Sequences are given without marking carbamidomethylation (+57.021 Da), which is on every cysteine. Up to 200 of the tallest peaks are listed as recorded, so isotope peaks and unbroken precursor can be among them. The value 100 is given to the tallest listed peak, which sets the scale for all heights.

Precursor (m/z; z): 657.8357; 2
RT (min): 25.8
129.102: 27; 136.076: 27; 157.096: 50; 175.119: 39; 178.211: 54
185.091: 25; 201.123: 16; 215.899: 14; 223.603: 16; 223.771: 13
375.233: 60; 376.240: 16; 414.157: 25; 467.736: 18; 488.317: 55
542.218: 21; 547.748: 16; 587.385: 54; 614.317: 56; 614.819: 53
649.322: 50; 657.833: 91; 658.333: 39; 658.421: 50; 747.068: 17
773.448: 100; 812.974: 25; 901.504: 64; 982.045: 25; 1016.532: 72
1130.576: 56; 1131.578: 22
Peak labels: y7 (773.448) | precursor²⁺ (657.833) | y9 (1016.532) | y8 (901.504) | y3 (375.233) | y10 (1130.576) | y11²⁺ (614.317) | y4 (488.317) | y5 (587.385) | y11²⁺ isotope (614.819) | precursor-NH3²⁺ (649.322) | a2 (157.096) | precursor²⁺ isotope (658.333) | y1 (175.119) | b4 (414.157) | b2 (185.091) | y10 isotope (1131.578) | b5 (542.218) | y3 isotope (376.240) | internal TV (201.123)
Hits:
1. SPNDQDAVITVR (firm)
Modifications: none | Monoisotopic mass: 1313.6575 Da | Precursor error: -0.5 ppm | From protein: histidine kinase (MSMEG_5663, A0R408) | Position in protein: 74-85 | Taxon: Mycolicibacterium smegmatis

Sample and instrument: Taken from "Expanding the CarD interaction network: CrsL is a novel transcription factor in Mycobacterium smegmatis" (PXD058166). The sample derives from Mycolicibacterium smegmatis. Anti-FLAG M2 resin immunoprecipitation from lysates, elution with 3x FLAG peptide, tryptic digestion; nanoLC on Acclaim PepMap100 50 cm column coupled to Orbitrap Fusion Lumos, label-free. Proteolysis: trypsin. Peptides were fragmented with HCD and the spectra were recorded on Orbitrap Fusion Lumos.